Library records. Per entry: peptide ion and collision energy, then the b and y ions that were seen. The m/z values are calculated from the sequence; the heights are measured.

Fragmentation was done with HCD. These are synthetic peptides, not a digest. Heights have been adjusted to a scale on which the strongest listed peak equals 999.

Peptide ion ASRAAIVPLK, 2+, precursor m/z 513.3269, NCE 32
(147.113,340) <y1>;
(159.076,4) <b2>;
(260.197,78) <y2>;
(285.672,12) <b6++>;
(315.178,19) <b3>;
(335.206,60) <b7++>;
(357.250,490) <y3>;
(383.732,127) <b8++>;
(386.215,7) <b4>;
(434.292,3) <y8++>;
(456.318,33) <y4>;
(457.252,33) <b5>;
(477.808,4) <y9++>;
(570.336,250) <b6>;
(640.439,9) <y6>;
(669.404,999) <b7>;
(711.476,15) <y7>;
(766.457,13) <b8>;
(879.541,227) <b9>

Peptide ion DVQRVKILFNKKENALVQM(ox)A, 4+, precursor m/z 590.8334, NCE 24
(237.090,333) <y2>;
(365.149,71) <y3>;
(420.259,40) <b7++>;
(464.217,27) <y4>;
(490.637,25) <b12+++>;
(533.651,33) <b13+++>;
(571.665,32) <b14+++>;
(633.039,265) <b16+++>;
(666.062,644) <b17+++>;
(708.748,999) <b18+++>;
(757.760,200) <b19+++>;
(998.589,42) <b17++>

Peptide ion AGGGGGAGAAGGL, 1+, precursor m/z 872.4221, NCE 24
(189.123,4) <y2>;
(243.109,7) <b4>;
(246.145,27) <y3>;
(300.130,17) <b5>;
(317.182,44) <y4>;
(357.152,57) <b6>;
(388.219,27) <y5>;
(428.189,248) <b7>;
(445.241,320) <y6>;
(485.210,174) <b8>;
(516.278,157) <y7>;
(556.247,725) <b9>;
(573.299,167) <y8>;
(627.284,999) <b10>;
(630.321,123) <y9>;
(684.306,322) <b11>;
(687.342,85) <y10>;
(741.327,244) <b12>;
(744.363,173) <y11>;
(801.385,39) <y12>

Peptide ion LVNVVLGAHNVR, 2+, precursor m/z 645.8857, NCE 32
(175.119,108) <y1>;
(213.160,315) <b2>;
(274.187,22) <y2>;
(327.203,567) <b3>;
(383.720,59) <y7++>;
(388.230,41) <y3>;
(426.271,345) <b4>;
(433.254,78) <y8++>;
(482.788,36) <y9++>;
(525.289,83) <y4>;
(539.809,117) <y10++>;
(596.326,109) <y5>;
(638.424,29) <b6>;
(653.348,860) <y6>;
(766.432,999) <y7>;
(865.500,801) <y8>;
(964.569,143) <y9>;
(1078.612,314) <y10>

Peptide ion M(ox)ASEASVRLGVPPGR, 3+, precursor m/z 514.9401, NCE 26
(175.119,27) <y1>;
(213.627,75) <y4++>;
(219.080,216) <b2>;
(306.112,24) <b3>;
(329.193,18) <y3>;
(424.700,9) <b8++>;
(426.246,138) <y4>;
(435.154,19) <b4>;
(475.798,39) <y9++>;
(481.242,15) <b9++>;
(509.753,27) <b10++>;
(519.314,175) <y10++>;
(525.314,11) <y5>;
(554.833,261) <y11++>;
(559.287,25) <b11++>;
(582.336,20) <y6>;
(619.354,330) <y12++>;
(662.870,999) <y13++>;
(698.389,270) <y14++>;
(1018.499,17) <b10>;
(1117.567,12) <b11>

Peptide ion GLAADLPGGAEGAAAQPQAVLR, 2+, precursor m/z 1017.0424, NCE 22
(175.119,60) <y1>;
(242.150,22) <b3>;
(288.203,77) <y2>;
(313.187,26) <b4>;
(387.271,41) <y3>;
(428.214,120) <b5>;
(458.309,33) <y4>;
(541.298,729) <b6>;
(638.351,16) <b7>;
(683.420,464) <y6>;
(695.372,22) <b8>;
(746.897,999) <y16++>;
(752.394,23) <b9>;
(811.478,107) <y7>;
(823.431,61) <b10>;
(882.516,98) <y8>;
(952.473,53) <b11>;
(953.553,115) <y9>;
(1009.495,31) <b12>;
(1024.590,27) <y10>;
(1080.532,46) <b13>;
(1081.611,114) <y11>;
(1151.569,49) <b14>;
(1210.654,67) <y12>;
(1222.606,52) <b15>;
(1281.691,27) <y13>;
(1338.712,25) <y14>;
(1350.665,126) <b16>;
(1395.734,30) <y15>;
(1492.787,759) <y16>;
(1745.882,14) <b20>;
(1858.966,11) <b21>